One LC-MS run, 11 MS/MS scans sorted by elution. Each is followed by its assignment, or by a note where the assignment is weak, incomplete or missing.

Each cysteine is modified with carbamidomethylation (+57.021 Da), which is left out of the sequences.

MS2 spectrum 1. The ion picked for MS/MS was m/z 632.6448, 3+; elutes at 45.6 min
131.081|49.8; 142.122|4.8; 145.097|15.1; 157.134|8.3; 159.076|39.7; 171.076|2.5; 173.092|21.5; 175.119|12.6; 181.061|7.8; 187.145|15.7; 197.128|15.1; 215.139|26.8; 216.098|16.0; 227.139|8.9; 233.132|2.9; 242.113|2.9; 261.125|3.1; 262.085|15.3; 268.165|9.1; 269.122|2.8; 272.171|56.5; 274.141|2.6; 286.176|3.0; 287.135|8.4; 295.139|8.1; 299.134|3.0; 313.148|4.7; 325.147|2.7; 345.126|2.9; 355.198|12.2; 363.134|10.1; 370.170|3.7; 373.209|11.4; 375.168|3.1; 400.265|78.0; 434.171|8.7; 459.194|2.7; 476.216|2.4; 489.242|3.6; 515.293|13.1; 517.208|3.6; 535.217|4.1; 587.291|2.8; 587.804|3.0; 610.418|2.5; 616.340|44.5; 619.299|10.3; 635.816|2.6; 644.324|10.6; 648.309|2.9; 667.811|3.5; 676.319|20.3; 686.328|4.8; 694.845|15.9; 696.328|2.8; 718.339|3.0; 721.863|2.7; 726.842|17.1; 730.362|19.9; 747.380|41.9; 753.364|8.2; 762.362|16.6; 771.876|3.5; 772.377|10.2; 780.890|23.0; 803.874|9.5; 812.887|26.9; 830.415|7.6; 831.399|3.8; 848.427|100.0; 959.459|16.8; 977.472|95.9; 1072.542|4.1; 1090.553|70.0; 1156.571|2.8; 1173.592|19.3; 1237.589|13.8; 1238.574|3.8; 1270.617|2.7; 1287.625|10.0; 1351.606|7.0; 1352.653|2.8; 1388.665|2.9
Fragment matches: 175.119 -> y1 +R; 272.171 -> y2 +P; 400.265 -> y3 +K; 515.293 -> y4 +D; 616.340 -> y5 +T; 747.380 -> y6 +M; 848.427 -> y7 +T; 977.472 -> y8 +E; 489.242 -> y8²⁺; 1090.553 -> y9 +L; 1237.589 -> y10 +M(+15.99); 619.299 -> y10²⁺; 676.319 -> y11²⁺ +N; 726.842 -> y12²⁺ +T; 762.362 -> y13²⁺ +A; 159.076 -> b2 +SA; 373.209 -> b4 +IT; 812.887 -> b15²⁺; 730.362 -> y6-NH3; 830.415 -> y7-H2O; 831.399 -> y7-NH3; 959.459 -> y8-H2O; 1072.542 -> y9-H2O; 1173.592 -> y10-CH4SO; 644.324 -> y11-CH4SO²⁺; 667.811 -> y11-NH3²⁺; 694.845 -> y12-CH4SO²⁺; 753.364 -> y13-H2O²⁺; 355.198 -> b4-H2O; 803.874 -> b15-H2O²⁺; 131.081 -> a2; 145.097 -> int(TA-CO); 173.092 -> int(TA); 187.145 -> int(IT-CO); 197.128 -> int(IT-H2O); 215.139 -> int(IT); 216.098 -> int(TN); 233.132 -> int(M(+15.99)L-CO); 261.125 -> int(M(+15.99)L); 262.085 -> int(NM(+15.99)); 268.165 -> int(AIT-H2O); 269.122 -> int(ATN-H2O); 274.141 -> int(TAT); 286.176 -> int(AIT); 287.135 -> int(ATN); 363.134 -> int(TNM(+15.99)); 375.168 -> int(NM(+15.99)L); 434.171 -> int(ATNM(+15.99)); 476.216 -> int(TNM(+15.99)L)
Possible identities:
1. SAITATNM(+15.99)LETMTDKPR, 0.99
Modifications: oxidation on M8
Protein: Pyruvate kinase (pyk, A0AAX1K3G1)
Species: Streptococcus mutans

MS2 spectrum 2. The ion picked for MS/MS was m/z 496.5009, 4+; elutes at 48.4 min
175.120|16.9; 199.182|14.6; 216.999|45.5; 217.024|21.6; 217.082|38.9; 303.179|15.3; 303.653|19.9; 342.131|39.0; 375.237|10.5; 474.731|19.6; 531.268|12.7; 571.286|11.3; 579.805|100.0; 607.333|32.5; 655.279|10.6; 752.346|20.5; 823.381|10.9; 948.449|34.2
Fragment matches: 752.346 -> y6; 823.381 -> y7 +A; 607.333 -> b5; 948.449 -> b8 +PED; 474.731 -> b8²⁺; 531.268 -> b9²⁺ +L; 342.131 -> int(PED)
Possible identities:
1. RVHDVPEDLVAPYESEK, 0.90
Modifications: none
Protein: Acyl-[acyl-carrier-protein] thioesterase (IGS65_001560, A0AAX1K3G6)
Species: Streptococcus mutans

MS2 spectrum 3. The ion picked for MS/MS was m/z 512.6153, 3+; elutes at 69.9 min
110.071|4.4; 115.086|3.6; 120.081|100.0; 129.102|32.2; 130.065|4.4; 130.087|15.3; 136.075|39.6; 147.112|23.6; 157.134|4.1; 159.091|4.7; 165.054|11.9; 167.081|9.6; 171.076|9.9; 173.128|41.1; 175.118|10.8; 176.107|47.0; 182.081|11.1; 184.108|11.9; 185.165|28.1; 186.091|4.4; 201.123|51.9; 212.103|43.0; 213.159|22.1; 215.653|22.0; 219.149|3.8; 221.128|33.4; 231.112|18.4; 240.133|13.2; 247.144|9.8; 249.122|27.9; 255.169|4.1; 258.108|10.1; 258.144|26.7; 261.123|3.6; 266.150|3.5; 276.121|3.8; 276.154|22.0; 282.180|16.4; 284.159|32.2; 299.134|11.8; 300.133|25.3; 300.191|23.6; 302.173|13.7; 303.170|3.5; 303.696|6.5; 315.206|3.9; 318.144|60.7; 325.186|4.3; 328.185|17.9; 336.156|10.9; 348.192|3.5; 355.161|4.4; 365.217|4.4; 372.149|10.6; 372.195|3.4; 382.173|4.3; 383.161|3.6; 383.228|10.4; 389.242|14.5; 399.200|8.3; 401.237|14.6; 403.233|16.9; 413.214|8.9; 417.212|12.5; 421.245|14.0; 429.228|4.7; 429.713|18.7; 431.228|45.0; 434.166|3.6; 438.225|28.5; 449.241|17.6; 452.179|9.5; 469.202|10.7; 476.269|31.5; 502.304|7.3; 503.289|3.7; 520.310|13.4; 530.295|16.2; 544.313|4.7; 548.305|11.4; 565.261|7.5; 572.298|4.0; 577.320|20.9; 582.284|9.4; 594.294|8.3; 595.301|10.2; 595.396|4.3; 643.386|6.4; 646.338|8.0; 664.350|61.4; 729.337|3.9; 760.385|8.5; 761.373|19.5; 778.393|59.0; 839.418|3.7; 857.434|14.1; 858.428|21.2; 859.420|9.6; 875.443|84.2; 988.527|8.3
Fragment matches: 147.112 -> y1 +K; 276.154 -> y2 +E; 389.242 -> y3 +I; 476.269 -> y4 +S; 577.320 -> y5 +T; 664.350 -> y6 +S; 778.393 -> y7 +N; 875.443 -> y8 +P; 438.225 -> y8²⁺; 988.527 -> y9 +L; 249.122 -> b2 +FT; 336.156 -> b3 +S; 449.241 -> b4 +I; 548.305 -> b5 +V; 129.102 -> y1-H2O; 130.087 -> y1-NH3; 258.144 -> y2-H2O; 646.338 -> y6-H2O; 760.385 -> y7-H2O; 761.373 -> y7-NH3; 857.434 -> y8-H2O; 858.428 -> y8-NH3; 429.228 -> y8-H2O²⁺; 429.713 -> y8-NH3²⁺; 231.112 -> b2-H2O; 318.144 -> b3-H2O; 431.228 -> b4-H2O; 530.295 -> b5-H2O; 643.386 -> b6-H2O; 221.128 -> a2; 421.245 -> a4; 520.310 -> a5; 173.128 -> int(SI-CO); 184.108 -> int(PN-CO); 185.165 -> int(IV-CO); 201.123 -> int(SI); 212.103 -> int(PN); 213.159 -> int(IV); 282.180 -> int(SIV-H2O); 284.159 -> int(TSI-H2O); 299.134 -> int(PNS); 300.191 -> int(SIV); 302.173 -> int(TSI); 325.186 -> int(LPN); 401.237 -> int(TSIV); 120.081 -> imm F
Possible identities:
1. FTSIVLPNSTSIEK, 0.99
Modifications: none
Protein: ATP-dependent zinc metalloprotease FtsH (ftsH, A0AAX1K1F0)
Species: Streptococcus mutans

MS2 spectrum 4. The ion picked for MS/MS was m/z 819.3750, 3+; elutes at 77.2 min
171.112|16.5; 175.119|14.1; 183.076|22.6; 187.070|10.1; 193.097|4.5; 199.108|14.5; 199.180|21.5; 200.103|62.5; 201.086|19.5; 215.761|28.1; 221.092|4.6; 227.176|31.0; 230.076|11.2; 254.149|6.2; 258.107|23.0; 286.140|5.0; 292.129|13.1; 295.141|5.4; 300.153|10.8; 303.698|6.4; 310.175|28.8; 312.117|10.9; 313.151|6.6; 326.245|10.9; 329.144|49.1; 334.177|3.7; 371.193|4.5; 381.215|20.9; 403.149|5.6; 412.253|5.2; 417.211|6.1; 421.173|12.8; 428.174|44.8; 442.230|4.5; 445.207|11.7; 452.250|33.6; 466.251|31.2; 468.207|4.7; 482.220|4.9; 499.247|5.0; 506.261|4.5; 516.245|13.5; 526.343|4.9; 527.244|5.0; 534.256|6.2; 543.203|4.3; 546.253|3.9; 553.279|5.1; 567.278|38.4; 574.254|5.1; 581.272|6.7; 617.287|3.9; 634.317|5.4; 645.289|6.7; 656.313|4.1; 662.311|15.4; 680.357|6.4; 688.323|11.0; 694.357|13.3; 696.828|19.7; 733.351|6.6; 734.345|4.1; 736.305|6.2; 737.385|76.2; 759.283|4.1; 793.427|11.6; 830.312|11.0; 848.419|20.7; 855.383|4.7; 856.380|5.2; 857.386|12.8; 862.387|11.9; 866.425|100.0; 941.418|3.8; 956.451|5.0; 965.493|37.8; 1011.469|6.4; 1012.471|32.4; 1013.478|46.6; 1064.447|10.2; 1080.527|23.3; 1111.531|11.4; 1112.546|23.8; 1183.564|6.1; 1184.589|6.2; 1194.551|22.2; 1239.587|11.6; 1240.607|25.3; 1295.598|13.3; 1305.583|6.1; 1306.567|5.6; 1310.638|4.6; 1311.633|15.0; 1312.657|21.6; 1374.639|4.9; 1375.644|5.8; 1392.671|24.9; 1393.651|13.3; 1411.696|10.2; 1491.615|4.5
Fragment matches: 310.175 -> y2 +YK; 381.215 -> y3 +A; 452.250 -> y4 +A; 567.278 -> y5 +D; 680.357 -> y6 +I; 737.385 -> y7 +G; 866.425 -> y8 +E; 965.493 -> y9 +V; 1080.527 -> y10 +D; 1194.551 -> y11 +N; 1295.598 -> y12 +T; 1392.671 -> y13 +P; 696.828 -> y13²⁺; 200.103 -> b2 +AQ; 329.144 -> b3 +E; 442.230 -> b4 +L; 499.247 -> b5 +G; 662.311 -> b6 +Y; 733.351 -> b7 +A; 862.387 -> b8 +E; 1064.447 -> b10 +SD; 1491.615 -> b14; 848.419 -> y8-H2O; 1374.639 -> y13-H2O; 1375.644 -> y13-NH3; 688.323 -> y13-NH3²⁺; 183.076 -> b2-NH3; 312.117 -> b3-NH3; 482.220 -> b5-NH3; 645.289 -> b6-NH3; 634.317 -> a6; 171.112 -> int(LG); 187.070 -> int(EG); 193.097 -> int(GY-CO); 199.108 -> int(PT); 201.086 -> int(AE); 221.092 -> int(GY); 230.076 -> int(ND); 258.107 -> int(QE); 286.140 -> int(VEG); 292.129 -> int(GYA); 295.141 -> int(PTN-H2O); 300.153 -> int(ELG); 313.151 -> int(PTN); 334.177 -> int(LGY); 371.193 -> int(QEL); 421.173 -> int(GYAE); 428.174 -> int(DPTN); 527.244 -> int(PTNDV)
Possible identities:
1. AQELGYAESDPTNDVEGIDAAYK, 0.99
Modifications: none
Protein: Homoserine dehydrogenase (IGS65_003390, A0AAX1K4B2)
Species: Streptococcus mutans

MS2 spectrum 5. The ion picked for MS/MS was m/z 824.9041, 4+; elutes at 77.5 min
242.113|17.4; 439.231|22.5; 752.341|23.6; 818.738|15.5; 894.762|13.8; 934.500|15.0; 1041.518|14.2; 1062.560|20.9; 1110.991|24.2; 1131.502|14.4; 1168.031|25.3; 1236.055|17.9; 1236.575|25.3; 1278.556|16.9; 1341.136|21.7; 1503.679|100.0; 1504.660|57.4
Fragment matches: 439.231 -> y3 +YTR; 1131.502 -> y10; 1278.556 -> y11 +F; 1503.679 -> y13 +PQ; 752.341 -> y13²⁺; 1110.991 -> y19²⁺; 1236.055 -> y21²⁺ +HL; 1341.136 -> y23²⁺ +PI; 1041.518 -> b29³⁺; 242.113 -> b3-H2O
Possible identities:
1. TTGALTAPIHLSTTYQHPQFGQSTGFDYTR, 0.90
Modifications: none
Protein: Cystathionine gamma-synthase (IGS65_000390, A0AAX1K2J4)
Species: Streptococcus mutans

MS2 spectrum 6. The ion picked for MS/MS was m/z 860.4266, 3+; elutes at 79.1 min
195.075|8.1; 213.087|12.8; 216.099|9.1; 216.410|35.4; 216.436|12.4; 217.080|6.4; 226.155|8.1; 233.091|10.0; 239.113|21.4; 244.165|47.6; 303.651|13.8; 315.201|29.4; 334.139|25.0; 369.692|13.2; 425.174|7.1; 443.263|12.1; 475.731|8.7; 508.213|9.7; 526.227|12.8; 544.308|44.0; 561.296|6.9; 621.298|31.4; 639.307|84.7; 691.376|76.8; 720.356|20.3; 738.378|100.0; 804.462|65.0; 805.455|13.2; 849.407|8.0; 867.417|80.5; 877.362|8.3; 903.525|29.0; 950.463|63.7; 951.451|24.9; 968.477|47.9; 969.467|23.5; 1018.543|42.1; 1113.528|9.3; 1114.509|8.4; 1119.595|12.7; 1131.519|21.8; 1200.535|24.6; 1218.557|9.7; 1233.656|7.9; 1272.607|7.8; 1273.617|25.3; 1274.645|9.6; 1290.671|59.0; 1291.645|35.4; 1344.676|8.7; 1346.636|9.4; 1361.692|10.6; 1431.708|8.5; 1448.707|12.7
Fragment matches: 244.165 -> y2 +PK; 315.201 -> y3 +A; 443.263 -> y4 +Q; 544.308 -> y5 +T; 691.376 -> y6 +F; 804.462 -> y7 +I; 903.525 -> y8 +V; 1018.543 -> y9 +D; 1119.595 -> y10 +T; 1233.656 -> y11 +N; 1290.671 -> y12 +G; 1361.692 -> y13 +A; 239.113 -> b2 +HT; 425.174 -> b4 +DA; 526.227 -> b5 +T; 639.307 -> b6 +L; 738.378 -> b7 +V; 369.692 -> b7²⁺; 867.417 -> b8 +E; 968.477 -> b9 +T; 1131.519 -> b10 +Y; 1218.557 -> b11 +S; 1346.636 -> b13 +AG; 226.155 -> y2-H2O; 1273.617 -> y12-NH3; 1344.676 -> y13-NH3; 1431.708 -> y14-NH3; 508.213 -> b5-H2O; 621.298 -> b6-H2O; 720.356 -> b7-H2O; 849.407 -> b8-H2O; 950.463 -> b9-H2O; 475.731 -> b9-H2O²⁺; 1113.528 -> b10-H2O; 1200.535 -> b11-H2O; 216.099 -> int(NT); 217.080 -> int(TD)
Possible identities:
1. HTDATLVETYSAGNTDVIFTQAPK, 0.99
Modifications: none
Protein: DUF1827 family protein (IGS65_005145, A0AAX1JZI8)
Species: Streptococcus mutans

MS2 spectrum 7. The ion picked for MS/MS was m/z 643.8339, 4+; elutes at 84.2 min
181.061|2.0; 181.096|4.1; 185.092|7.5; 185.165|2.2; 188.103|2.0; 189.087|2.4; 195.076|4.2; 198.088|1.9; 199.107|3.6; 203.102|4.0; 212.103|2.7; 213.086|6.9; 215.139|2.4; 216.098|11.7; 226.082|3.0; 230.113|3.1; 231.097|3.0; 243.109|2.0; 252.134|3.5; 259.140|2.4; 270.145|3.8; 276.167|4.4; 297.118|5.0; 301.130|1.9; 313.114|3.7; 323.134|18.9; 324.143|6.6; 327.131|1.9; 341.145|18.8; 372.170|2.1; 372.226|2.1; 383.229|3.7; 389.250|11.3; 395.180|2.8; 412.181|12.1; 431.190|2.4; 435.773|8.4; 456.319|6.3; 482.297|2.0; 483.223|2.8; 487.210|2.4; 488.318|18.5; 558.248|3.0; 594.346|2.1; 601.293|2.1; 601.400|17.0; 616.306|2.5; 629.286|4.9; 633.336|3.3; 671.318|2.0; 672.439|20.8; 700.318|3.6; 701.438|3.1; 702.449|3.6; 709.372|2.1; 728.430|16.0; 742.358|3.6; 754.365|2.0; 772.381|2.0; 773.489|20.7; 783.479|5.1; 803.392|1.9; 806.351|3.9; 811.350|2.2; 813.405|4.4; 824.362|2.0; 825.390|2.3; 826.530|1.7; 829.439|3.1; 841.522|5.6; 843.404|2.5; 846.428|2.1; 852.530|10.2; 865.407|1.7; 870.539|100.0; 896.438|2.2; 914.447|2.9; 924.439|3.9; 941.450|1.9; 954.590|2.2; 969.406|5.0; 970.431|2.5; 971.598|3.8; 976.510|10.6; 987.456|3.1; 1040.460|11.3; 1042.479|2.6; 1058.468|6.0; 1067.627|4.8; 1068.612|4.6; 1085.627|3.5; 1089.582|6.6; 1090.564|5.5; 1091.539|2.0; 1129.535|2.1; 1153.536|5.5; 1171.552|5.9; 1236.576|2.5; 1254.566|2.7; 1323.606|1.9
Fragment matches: 276.167 -> y2 +TR; 389.250 -> y3 +L; 488.318 -> y4 +V; 601.400 -> y5 +L; 672.439 -> y6 +A; 773.489 -> y7 +T; 870.539 -> y8 +P; 435.773 -> y8²⁺; 1085.627 -> y10 +NT; 231.097 -> b2 +ET; 824.362 -> b7; 1058.468 -> b9 +YA; 1171.552 -> b10 +L; 259.140 -> y2-NH3; 372.226 -> y3-NH3; 852.530 -> y8-H2O; 1067.627 -> y10-H2O; 1068.612 -> y10-NH3; 213.086 -> b2-H2O; 341.145 -> b3-H2O; 412.181 -> b4-H2O; 483.223 -> b5-H2O; 806.351 -> b7-H2O; 1040.460 -> b9-H2O; 1153.536 -> b10-H2O; 671.318 -> b12-H2O²⁺; 203.102 -> a2; 181.096 -> int(TP-H2O); 188.103 -> int(SQ-CO); 189.087 -> int(TS); 198.088 -> int(SQ-H2O); 199.107 -> int(TP); 212.103 -> int(TQ-H2O); 215.139 -> int(LT); 216.098 -> int(SQ); 230.113 -> int(TQ); 243.109 -> int(QN); 252.134 -> int(PTA-H2O); 270.145 -> int(PTA); 301.130 -> int(HY); 324.143 -> int(WH); 383.229 -> int(PTAL); 395.180 -> int(AWH); 431.190 -> int(TSQN); 482.297 -> int(PTALV); 487.210 -> int(WHY); 558.248 -> int(AWHY)
Possible identities:
1. ETQAAWHYALTSQNTPTALVLTR, 0.99
Modifications: none
Protein: Transketolase (tkt, A0AAX1K0X2)
Species: Streptococcus mutans

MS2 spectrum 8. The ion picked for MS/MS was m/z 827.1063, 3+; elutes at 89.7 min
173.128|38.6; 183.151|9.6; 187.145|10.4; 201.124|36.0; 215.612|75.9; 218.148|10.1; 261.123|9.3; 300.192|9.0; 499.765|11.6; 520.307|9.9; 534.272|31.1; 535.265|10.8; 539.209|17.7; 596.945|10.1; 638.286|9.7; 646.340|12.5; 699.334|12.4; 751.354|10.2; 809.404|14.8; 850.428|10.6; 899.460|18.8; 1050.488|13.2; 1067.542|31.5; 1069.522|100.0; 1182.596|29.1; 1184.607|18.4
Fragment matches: 218.148 -> y2 +AK; 646.340 -> y6; 809.404 -> y7 +Y; 1069.522 -> y9 +PY; 535.265 -> y9²⁺; 1182.596 -> y10 +L; 201.124 -> b2 +SL; 300.192 -> b3 +V; 899.460 -> b8; 499.765 -> b9²⁺ +V; 1184.607 -> b11 +SV; 1067.542 -> b10-H2O; 534.272 -> b10-H2O²⁺; 173.128 -> a2; 261.123 -> int(PY); 638.286 -> int(PYYDV)
Possible identities:
1. SLVKNNNEVSVILPYYDVVDAK, 0.90
Modifications: none
Protein: Glycogen synthase (glgA, Q8CWX0)
Species: Streptococcus mutans

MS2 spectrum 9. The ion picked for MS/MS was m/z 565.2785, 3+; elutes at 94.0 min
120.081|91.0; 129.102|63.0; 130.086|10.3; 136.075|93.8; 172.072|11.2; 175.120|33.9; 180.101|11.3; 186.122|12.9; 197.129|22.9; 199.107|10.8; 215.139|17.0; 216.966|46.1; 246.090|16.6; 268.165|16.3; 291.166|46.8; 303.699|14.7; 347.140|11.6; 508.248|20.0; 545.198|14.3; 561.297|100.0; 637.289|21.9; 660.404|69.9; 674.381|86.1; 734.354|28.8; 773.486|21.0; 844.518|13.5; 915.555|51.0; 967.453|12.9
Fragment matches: 291.166 -> y3 +SGK; 561.297 -> y6 +GNV; 674.381 -> y7 +I; 246.090 -> b2 +MN; 347.140 -> b3 +T; 129.102 -> y1-H2O; 130.086 -> y1-NH3; 186.122 -> y2-H2O; 545.198 -> b5-H2O
Possible identities:
1. MNTSEVMNIIGNVSGK, 0.90
Modifications: none
Protein: Ribose-phosphate pyrophosphokinase 1 (prs1, Q8DWM2)
Species: Streptococcus mutans

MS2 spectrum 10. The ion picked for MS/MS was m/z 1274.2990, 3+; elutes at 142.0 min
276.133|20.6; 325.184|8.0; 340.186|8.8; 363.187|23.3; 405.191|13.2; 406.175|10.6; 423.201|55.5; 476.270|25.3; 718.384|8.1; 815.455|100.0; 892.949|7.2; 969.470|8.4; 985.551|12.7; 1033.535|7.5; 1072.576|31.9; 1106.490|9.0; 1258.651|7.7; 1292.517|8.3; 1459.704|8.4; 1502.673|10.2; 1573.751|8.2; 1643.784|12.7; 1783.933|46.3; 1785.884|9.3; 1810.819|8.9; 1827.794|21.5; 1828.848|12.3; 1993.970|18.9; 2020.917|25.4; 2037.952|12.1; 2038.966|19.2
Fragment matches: 363.187 -> y3 +SEK; 476.270 -> y4 +L; 718.384 -> y6 +EI; 815.455 -> y7 +P; 985.551 -> y9 +GL; 1072.576 -> y10 +S; 1258.651 -> y11 +W; 1783.933 -> y16; 276.133 -> b2 +QF; 423.201 -> b3 +F; 2037.952 -> b16; 405.191 -> b3-H2O; 406.175 -> b3-NH3; 1810.819 -> b14-NH3; 2020.917 -> b16-NH3; 325.184 -> int(PLN); 340.186 -> int(LPE); 2038.966 -> b16 M+1
Possible identities:
1. QFFIGEYEDQDRLWPIPLNSNWSGLPEILSEK, 0.90
Modifications: none
Protein: Aminopeptidase (IGS65_002615, A0AAX1K4D9)
Species: Streptococcus mutans

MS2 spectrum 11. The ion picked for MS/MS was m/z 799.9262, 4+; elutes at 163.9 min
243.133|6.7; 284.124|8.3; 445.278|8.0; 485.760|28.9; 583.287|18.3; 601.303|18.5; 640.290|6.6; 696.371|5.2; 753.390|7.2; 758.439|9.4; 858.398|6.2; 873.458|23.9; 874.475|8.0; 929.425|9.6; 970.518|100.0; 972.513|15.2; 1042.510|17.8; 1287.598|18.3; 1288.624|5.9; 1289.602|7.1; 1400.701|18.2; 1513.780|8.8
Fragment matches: 445.278 -> y4; 758.439 -> y7 +ALE; 873.458 -> y8 +D; 970.518 -> y9 +P; 485.760 -> y9²⁺; 243.133 -> b2 +EL; 601.303 -> b5 +MNL; 583.287 -> b5-H2O; 696.371 -> b6-H2O; 284.124 -> int(PDA); 640.290 -> int(PDALEN)
Possible identities:
1. ELMNLISSAIADSLREQELIPDALENLAK, 0.60

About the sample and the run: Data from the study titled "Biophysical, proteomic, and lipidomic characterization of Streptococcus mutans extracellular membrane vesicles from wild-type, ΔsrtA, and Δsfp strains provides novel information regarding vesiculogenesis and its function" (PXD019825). Organism of origin: Streptococcus mutans serotype C. Experimental condition: material: cytoplasmic membrane; medium: Terleckyj defined medium; genotype: srtA deletion. Proteins were subjected to digestion with trypsin. Spectra from Q Exactive HF.